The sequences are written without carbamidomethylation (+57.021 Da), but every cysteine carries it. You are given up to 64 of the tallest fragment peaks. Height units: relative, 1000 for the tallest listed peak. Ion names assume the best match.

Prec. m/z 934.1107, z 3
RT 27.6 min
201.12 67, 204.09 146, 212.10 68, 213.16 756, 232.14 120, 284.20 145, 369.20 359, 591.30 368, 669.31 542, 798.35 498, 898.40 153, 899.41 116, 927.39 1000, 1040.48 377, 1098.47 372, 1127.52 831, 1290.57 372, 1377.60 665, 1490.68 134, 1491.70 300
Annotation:
232.14,y(2)
369.20,y(3)
669.31,y(6)
798.35,y(7)
927.39,y(8)
1040.48,y(9)
1127.52,y(10)
1290.57,y(11)
1377.60,y(12)
1490.68,y(13)
213.16,b(2)
284.20,b(3)
591.30,b(12)²⁺
201.12,int(LS)
212.10,int(PN)
Ranking:
1. VIAADKDEGPNAELSYSIEEGNEHGR [confident]
Formula: C117H182N34O46 | Theoretical neutral mass: 2799.2947 Da | Mass error: +5.5 ppm | Explained intensity: 85% | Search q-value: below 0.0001 | From protein: FAT atypical cadherin 1 (Fat1, A0A1L1SQU7) | Protein's organism: Mus musculus

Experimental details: Species: Mus musculus. The sample: strain: GAN-KP gastric cancer cells; material: extracellular vesicles from conditioned medium. Digestion protease: trypsin. MS/MS acquired on Q Exactive.